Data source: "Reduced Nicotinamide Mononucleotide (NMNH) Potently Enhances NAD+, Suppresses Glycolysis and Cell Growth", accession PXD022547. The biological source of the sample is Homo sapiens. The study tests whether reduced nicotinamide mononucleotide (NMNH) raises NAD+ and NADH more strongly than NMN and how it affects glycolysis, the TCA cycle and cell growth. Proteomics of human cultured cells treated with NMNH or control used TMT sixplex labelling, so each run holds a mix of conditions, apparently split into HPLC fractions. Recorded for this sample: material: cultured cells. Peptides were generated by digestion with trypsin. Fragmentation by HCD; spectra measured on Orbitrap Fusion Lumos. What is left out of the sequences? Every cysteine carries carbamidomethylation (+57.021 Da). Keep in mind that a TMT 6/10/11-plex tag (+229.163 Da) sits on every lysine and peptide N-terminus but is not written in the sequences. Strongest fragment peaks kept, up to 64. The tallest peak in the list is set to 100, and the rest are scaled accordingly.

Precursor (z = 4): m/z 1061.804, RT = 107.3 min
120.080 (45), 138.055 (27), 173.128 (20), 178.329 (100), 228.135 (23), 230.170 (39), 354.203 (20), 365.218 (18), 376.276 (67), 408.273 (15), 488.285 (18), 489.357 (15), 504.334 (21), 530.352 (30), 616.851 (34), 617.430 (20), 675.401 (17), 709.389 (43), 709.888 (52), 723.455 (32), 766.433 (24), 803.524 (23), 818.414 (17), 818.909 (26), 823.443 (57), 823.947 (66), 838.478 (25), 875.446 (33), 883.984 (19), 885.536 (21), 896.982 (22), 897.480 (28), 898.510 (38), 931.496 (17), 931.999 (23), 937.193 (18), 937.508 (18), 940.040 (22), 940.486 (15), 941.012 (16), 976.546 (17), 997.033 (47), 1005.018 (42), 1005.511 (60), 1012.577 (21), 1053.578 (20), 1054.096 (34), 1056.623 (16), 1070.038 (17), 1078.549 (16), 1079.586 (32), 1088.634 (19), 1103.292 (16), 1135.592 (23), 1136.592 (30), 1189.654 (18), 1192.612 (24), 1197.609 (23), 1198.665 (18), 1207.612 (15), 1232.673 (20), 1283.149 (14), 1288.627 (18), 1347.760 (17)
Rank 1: KLDTNSDGQLDFSEFLNLIGGLAMACHDSFLK
Match confidence: confident, 99%
Lower-ranked matches: -
Modified residues: only the fixed ones | Calculated mass: 4243.1902 Da | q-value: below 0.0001 | From protein: Protein S100-A11 (S100A11, P31949) | Protein positions: 66-97 | Observed mass: 4243.187 Da
Fragment matches: immonium F 120.080, internal IGG 228.135, intact tag 230.170, y1 376.276, b3^2 408.273, y6^2 488.285, y2 489.357, b7^2 616.851, b9^2 709.389, b9^2 iso1 709.888, y4 723.455, y13^2 818.414, y13^2 iso1 818.909, b11^2 823.443, b11^2 iso1 823.947, y5 838.478, b12^2 896.982, b12^2 iso1 897.480, y15^2 931.496, y15^2 iso1 931.999, b13^2 940.486, b14^2 1005.018, b14^2 iso1 1005.511, b15-17^2 1070.038, b15^2 1078.549, y7 1135.592, y7 iso1 1136.592, b7 1232.673